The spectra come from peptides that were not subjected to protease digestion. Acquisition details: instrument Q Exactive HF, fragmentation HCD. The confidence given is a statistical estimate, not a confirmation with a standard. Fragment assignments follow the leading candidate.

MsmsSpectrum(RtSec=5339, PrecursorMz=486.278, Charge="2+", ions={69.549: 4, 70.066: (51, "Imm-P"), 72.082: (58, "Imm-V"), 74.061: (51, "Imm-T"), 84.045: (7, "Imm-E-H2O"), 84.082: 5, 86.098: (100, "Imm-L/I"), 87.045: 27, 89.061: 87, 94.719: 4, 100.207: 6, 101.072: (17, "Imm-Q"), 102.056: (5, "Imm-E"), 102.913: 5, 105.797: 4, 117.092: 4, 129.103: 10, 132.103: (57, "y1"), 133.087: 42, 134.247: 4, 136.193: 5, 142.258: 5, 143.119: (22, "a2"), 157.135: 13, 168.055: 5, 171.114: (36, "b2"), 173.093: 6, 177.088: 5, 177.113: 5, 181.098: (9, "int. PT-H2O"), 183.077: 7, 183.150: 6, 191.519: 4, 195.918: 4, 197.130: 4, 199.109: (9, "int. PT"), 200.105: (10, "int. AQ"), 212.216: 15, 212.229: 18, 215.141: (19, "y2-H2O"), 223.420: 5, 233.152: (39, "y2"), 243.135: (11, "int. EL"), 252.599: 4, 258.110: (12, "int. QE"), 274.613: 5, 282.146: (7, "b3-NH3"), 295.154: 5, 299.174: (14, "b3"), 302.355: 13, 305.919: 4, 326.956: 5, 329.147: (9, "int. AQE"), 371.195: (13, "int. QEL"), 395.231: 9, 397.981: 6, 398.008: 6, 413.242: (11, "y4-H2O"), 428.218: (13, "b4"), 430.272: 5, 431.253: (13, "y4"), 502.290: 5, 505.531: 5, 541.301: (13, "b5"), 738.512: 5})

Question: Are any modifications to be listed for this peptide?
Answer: Modifications to report: none.

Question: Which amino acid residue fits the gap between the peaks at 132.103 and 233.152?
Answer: For a gap of 101.049, the match is threonine (T), with residue mass 101.048.

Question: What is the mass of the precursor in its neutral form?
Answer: The m/z less the proton mass (1.00728), all multiplied by 2, is 970.541 Da.

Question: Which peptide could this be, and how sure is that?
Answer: VAQELPTTL - 0.99

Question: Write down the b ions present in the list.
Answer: b2, b3, b4 and b5.